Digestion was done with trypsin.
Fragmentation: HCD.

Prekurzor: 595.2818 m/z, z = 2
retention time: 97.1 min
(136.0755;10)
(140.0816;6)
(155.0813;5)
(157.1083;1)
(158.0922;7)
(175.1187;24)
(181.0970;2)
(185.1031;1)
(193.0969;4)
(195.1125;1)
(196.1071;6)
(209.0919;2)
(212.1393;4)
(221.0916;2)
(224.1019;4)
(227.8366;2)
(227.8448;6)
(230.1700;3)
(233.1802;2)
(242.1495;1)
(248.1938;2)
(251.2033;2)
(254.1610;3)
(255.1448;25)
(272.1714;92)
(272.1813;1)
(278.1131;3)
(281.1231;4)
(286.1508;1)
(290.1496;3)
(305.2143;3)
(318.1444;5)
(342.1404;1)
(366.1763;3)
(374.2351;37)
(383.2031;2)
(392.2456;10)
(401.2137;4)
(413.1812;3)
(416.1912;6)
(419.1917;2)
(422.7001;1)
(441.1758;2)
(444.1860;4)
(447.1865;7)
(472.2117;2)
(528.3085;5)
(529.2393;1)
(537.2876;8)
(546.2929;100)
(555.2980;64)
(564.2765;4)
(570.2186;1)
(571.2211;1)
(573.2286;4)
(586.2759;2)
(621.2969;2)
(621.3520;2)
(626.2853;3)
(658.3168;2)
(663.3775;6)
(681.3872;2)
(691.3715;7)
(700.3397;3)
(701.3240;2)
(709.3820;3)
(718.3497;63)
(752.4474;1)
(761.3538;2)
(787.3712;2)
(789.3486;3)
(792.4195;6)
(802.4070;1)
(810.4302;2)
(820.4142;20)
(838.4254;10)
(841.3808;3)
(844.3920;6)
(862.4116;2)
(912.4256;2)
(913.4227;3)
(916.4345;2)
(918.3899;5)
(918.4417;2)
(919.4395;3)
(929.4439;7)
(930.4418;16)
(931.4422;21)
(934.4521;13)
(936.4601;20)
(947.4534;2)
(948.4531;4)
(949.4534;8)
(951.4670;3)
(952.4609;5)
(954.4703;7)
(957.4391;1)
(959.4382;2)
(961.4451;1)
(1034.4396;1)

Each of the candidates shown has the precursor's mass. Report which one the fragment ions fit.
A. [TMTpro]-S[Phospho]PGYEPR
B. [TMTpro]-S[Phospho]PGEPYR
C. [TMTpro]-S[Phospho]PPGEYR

A

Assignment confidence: 0.99
Fragment assignments: {"175.1187": "y1 +R", "272.1714": "y2 +P", "401.2137": "y3 +E", "564.2765": "y4 +Y", "621.2969": "y5 +G", "718.3497": "y6 +P", "472.2117": "b1 +[TMTpro]-S[Phospho]", "626.2853": "b3 +PG", "789.3486": "b4 +Y", "918.3899": "b5 +E", "157.1083": "y1-18", "158.0922": "y1-17", "254.1610": "y2-18", "255.1448": "y2-17", "383.2031": "y3-18", "700.3397": "y6-18", "701.3240": "y6-17", "528.3085": "b3-98", "691.3715": "b4-98", "820.4142": "b5-98", "761.3538": "a4", "546.2929": "precursor-98^2", "586.2759": "precursor-18^2", "155.0813": "PG internal", "193.0969": "GY-28 internal", "221.0916": "GY internal", "318.1444": "PGY internal", "447.1865": "PGYE internal", "136.0755": "imm Y", "305.2143": "whole tag"}